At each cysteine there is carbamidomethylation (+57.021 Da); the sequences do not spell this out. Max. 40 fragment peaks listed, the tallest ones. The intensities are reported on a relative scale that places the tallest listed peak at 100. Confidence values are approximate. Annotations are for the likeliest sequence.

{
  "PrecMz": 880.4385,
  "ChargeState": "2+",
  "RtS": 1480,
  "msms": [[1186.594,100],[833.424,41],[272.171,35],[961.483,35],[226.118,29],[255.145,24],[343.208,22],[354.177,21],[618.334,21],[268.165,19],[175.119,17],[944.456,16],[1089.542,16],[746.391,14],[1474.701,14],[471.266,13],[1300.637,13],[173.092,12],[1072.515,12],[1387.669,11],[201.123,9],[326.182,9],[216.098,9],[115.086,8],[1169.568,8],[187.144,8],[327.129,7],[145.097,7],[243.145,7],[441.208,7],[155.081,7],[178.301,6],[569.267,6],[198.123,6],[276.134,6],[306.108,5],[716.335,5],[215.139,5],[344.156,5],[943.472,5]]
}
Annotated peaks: 175.119: y1 +R, 272.171: y2 +P, 343.208: y3 +A, 471.266: y4 +Q, 618.334: y5 +F, 746.391: y6 +Q, 833.424: y7 +S, 961.483: y8 +Q, 1089.542: y9 +Q, 1186.594: y10 +P, 1300.637: y11 +N, 1387.669: y12 +S, 1474.701: y13 +S, 173.092: b2 +AT, 255.145: y2-NH3, 326.182: y3-NH3, 943.472: y8-H2O, 944.456: y8-NH3, 1072.515: y9-NH3, 1169.568: y10-NH3, 155.081: b2-H2O, 268.165: b3-H2O, 145.097: a2, 187.144: int TI-CO, 198.123: int PQ-CO, 201.123: int IS, 215.139: int TI, 216.098: int QS, 226.118: int PQ, 276.134: int QF, 344.156: int QQS, 354.177: int PQQ, 441.208: int PQQS, 569.267: int PQQSQ, 716.335: int PQQSQF
Best candidate: ATISSNPQQSQFQAPR
Estimated probability: 99%
Mods: none
Molecular formula: C74H118N24O26
Precursor mass error: -1.4 ppm
Cleavages seen: 14 of 15
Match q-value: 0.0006
From protein: Uncharacterized protein (O3P69_016774, A0AAW0SZG3)
Species: Scylla paramamosain
Precursor neutral mass: 1758.862 Da
Residues whose order the peaks leave open: A1-T2

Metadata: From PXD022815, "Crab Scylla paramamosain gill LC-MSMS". The sample comes from Scylla paramamosain. Digestion of the proteins employed trypsin. The measurements used Orbitrap Fusion Lumos as the mass spectrometer and HCD for fragmentation.